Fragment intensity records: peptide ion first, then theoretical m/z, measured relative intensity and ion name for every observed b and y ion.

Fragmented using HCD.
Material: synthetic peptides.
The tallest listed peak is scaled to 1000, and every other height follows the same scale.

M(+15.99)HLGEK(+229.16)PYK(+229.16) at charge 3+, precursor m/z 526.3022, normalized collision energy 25
BEGIN PEAKS
[285.1016, 370] (b2)
[318.6996, 10] (y3(2+))
[376.2757, 50] (y1)
[398.1856, 240] (b3)
[455.2071, 30] (b4)
[471.2574, 600] (b6(2+))
[497.3285, 160] (y4(2+))
[539.3391, 20] (y2)
[561.8498, 80] (y5(2+))
[584.2497, 50] (b5)
[590.3605, 1000] (y6(2+))
[601.3155, 20] (b8(2+))
[636.3918, 410] (y3)
[646.9026, 880] (y7(2+))
[715.4320, 80] (y8(2+))
END PEAKS

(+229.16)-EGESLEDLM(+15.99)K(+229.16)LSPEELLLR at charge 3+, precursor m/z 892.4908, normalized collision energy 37
BEGIN PEAKS
[175.1190, 1000] (y1)
[288.2030, 125] (y2)
[359.2128, 500] (b1)
[401.2871, 125] (y3)
[416.2343, 125] (b2)
[514.3712, 375] (y4)
[545.2769, 375] (b3)
[632.3089, 250] (b4)
[643.4138, 250] (y5)
[713.9452, 250] (y10(2+))
[745.3929, 250] (b5)
[803.9236, 125] (b10(2+))
[844.0049, 188] (y12(2+))
[860.4656, 125] (b11(2+))
[869.5091, 500] (y7)
[874.4355, 188] (b6)
[903.9816, 125] (b12(2+))
[956.5411, 375] (y8)
[989.4625, 750] (b7)
[1069.6252, 188] (y9)
[1081.5505, 62] (b15(2+))
[1102.5465, 62] (b8)
END PEAKS

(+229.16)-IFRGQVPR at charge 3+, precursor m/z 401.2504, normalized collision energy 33
BEGIN PEAKS
[136.5895, 70] (y2(2+))
[175.1190, 630] (y1)
[186.1237, 30] (y3(2+))
[272.1717, 1000] (y2)
[323.7155, 460] (b3(2+))
[343.2543, 820] (b1)
[352.2263, 170] (b4(2+))
[356.7143, 50] (y6(2+))
[371.2401, 550] (y3)
[416.2556, 840] (b5(2+))
[430.2485, 450] (y7(2+))
[465.7898, 690] (b6(2+))
[490.3227, 460] (b2)
[499.2987, 230] (y4)
[556.3202, 840] (y5)
[703.4453, 130] (b4)
[831.5038, 60] (b5)
END PEAKS

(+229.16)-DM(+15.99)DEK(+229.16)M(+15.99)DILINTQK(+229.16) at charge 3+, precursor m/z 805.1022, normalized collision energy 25
BEGIN PEAKS
[345.1971, 77] (b1)
[376.2757, 154] (y1)
[504.3343, 154] (y2)
[547.2836, 38] (b5(2+))
[605.3820, 192] (y3)
[607.2595, 308] (b3)
[620.8013, 38] (b6(2+))
[678.3148, 1000] (b7(2+))
[719.4249, 500] (y4)
[734.8568, 346] (b8(2+))
[736.3021, 38] (b4)
[791.3989, 461] (b9(2+))
[832.5090, 308] (y5)
[839.5023, 77] (y10(2+))
[847.9409, 577] (b10(2+))
[904.0236, 577] (y11(2+))
[904.9623, 231] (b11(2+))
[945.5930, 269] (y6)
[955.4862, 115] (b12(2+))
[1019.5155, 77] (b13(2+))
[1035.0548, 77] (y13(2+))
[1058.6771, 615] (y7)
[1173.7041, 38] (y8)
END PEAKS

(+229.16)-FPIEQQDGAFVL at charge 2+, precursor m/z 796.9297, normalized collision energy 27
BEGIN PEAKS
[231.1703, 361] (y2)
[377.2386, 389] (b1)
[378.2387, 167] (y3)
[587.3754, 694] (b3)
[716.4180, 527] (b4)
[844.4766, 444] (b5)
[972.5352, 222] (b6)
[1087.5621, 139] (b7)
[1144.5836, 167] (b8)
[1215.6207, 1000] (b9)
[1216.6208, 583] (y11)
[1362.6891, 389] (b10)
END PEAKS

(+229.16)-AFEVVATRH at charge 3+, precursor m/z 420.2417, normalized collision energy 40
BEGIN PEAKS
[156.0768, 180] (y1)
[207.1164, 10] (y3(2+))
[242.6350, 30] (y4(2+))
[301.2073, 440] (b1)
[312.1779, 40] (y2)
[413.2256, 120] (y3)
[448.2757, 560] (b2)
[484.2627, 410] (y4)
[577.3184, 1000] (b3)
[583.3311, 170] (y5)
[676.3867, 130] (b4)
[682.3995, 20] (y6)
END PEAKS

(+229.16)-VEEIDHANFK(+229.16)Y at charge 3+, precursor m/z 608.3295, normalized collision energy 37
BEGIN PEAKS
[182.0812, 10] (y1)
[329.2386, 50] (b1)
[458.2812, 80] (b2)
[476.7505, 210] (b6(2+))
[504.7769, 30] (y6(2+))
[512.2690, 60] (b7(2+))
[539.3391, 140] (y2)
[569.2905, 60] (b8(2+))
[587.3238, 250] (b3)
[642.8247, 10] (b9(2+))
[686.4075, 160] (y3)
[700.4079, 100] (b4)
[800.4504, 300] (y4)
[815.4348, 1000] (b5)
[871.4875, 250] (y5)
[952.4937, 30] (b6)
[1008.5464, 20] (y6)
END PEAKS

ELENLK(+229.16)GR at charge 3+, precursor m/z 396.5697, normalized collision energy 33
BEGIN PEAKS
[175.1190, 230] (y1)
[232.1404, 320] (y2)
[243.1339, 20] (b2)
[295.2028, 440] (y3(2+))
[351.7448, 360] (y4(2+))
[408.7663, 690] (y5(2+))
[473.2876, 1000] (y6(2+))
[529.8296, 110] (y7(2+))
END PEAKS

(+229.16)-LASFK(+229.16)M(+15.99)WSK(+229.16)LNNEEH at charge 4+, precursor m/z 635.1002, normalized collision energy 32
BEGIN PEAKS
[156.0768, 1000] (y1)
[285.1194, 151] (y2)
[343.2543, 30] (b1)
[414.1619, 30] (y3)
[503.3285, 61] (b5(2+))
[528.2049, 30] (y4)
[576.8462, 61] (b6(2+))
[595.0229, 91] (b9(3+))
[632.7177, 91] (b10(3+))
[670.7320, 91] (b11(3+))
[708.7463, 61] (b12(3+))
[751.7605, 303] (b13(3+))
[794.7747, 788] (b14(3+))
END PEAKS

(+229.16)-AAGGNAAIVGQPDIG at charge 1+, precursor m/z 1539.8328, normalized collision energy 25
BEGIN PEAKS
[372.2444, 30] (b2)
[401.2031, 40] (y4)
[600.3303, 50] (b5)
[671.3674, 110] (b6)
[742.4045, 260] (b7)
[798.4356, 30] (y8)
[855.4886, 510] (b8)
[954.5570, 610] (b9)
[1011.5784, 140] (b10)
[1139.6371, 1000] (b11)
[1351.7168, 180] (b13)
[1464.8008, 140] (b14)
END PEAKS

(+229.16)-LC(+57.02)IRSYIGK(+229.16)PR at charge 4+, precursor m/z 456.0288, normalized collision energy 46
BEGIN PEAKS
[175.1190, 640] (y1)
[272.1717, 450] (y2)
[315.2184, 20] (y3(2+))
[343.2543, 860] (b1)
[343.7292, 190] (y4(2+))
[386.7387, 260] (b4(2+))
[400.2712, 210] (y5(2+))
[430.2547, 170] (b5(2+))
[440.2767, 30] (y9(3+))
[481.8029, 110] (y6(2+))
[493.6203, 30] (y10(3+))
[503.2849, 1000] (b2)
[511.7864, 170] (b6(2+))
[517.3145, 50] (b9(3+))
[525.3189, 280] (y7(2+))
[549.6654, 40] (b10(3+))
[568.3284, 40] (b7(2+))
[596.8391, 90] (b8(2+))
[616.3690, 180] (b3)
[629.4296, 10] (y3)
[686.4510, 140] (y4)
[739.9268, 30] (y10(2+))
[772.4701, 10] (b4)
[799.5352, 90] (y5)
[962.5984, 50] (y6)
[1022.5654, 40] (b6)
[1049.6305, 60] (y7)
[1135.6495, 20] (b7)
[1192.6710, 70] (b8)
END PEAKS

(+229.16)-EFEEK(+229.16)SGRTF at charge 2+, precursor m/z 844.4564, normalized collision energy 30
BEGIN PEAKS
[359.2128, 650] (b1)
[423.2350, 60] (y3)
[462.7769, 220] (y6(2+))
[480.2565, 130] (y4)
[506.2812, 180] (b2)
[527.2982, 250] (y7(2+))
[561.3158, 40] (b5(2+))
[567.2885, 180] (y5)
[591.8195, 60] (y8(2+))
[635.3238, 390] (b3)
[665.3536, 710] (y9(2+))
[711.3931, 1000] (b8(2+))
[761.9169, 400] (b9(2+))
[764.3664, 380] (b4)
[924.5464, 460] (y6)
[1053.5890, 310] (y7)
[1121.6243, 80] (b5)
[1182.6316, 140] (y8)
[1329.7001, 280] (y9)
END PEAKS

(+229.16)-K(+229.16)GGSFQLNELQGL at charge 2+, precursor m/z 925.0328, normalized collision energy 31
BEGIN PEAKS
[132.1019, 20] (y1)
[317.1819, 60] (y3)
[430.2660, 20] (y4)
[532.3187, 120] (b6(2+))
[587.4281, 40] (b1)
[588.8607, 120] (b7(2+))
[645.8821, 230] (b8(2+))
[710.4034, 1000] (b9(2+))
[766.9455, 530] (b10(2+))
[788.5031, 20] (b4)
[830.9748, 470] (b11(2+))
[859.4855, 160] (b12(2+))
[935.5715, 30] (b5)
[1063.6300, 60] (b6)
[1176.7141, 40] (b7)
[1290.7571, 30] (b8)
[1419.7997, 40] (b9)
[1532.8837, 20] (b10)
END PEAKS

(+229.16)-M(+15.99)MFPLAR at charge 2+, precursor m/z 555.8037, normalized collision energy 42
BEGIN PEAKS
[175.1190, 1000] (y1)
[246.1561, 70] (y2)
[377.2056, 110] (b1)
[456.2929, 210] (y4)
[508.2461, 130] (b2)
[603.3613, 120] (y5)
[655.3145, 140] (b3)
[734.4018, 220] (y6)
END PEAKS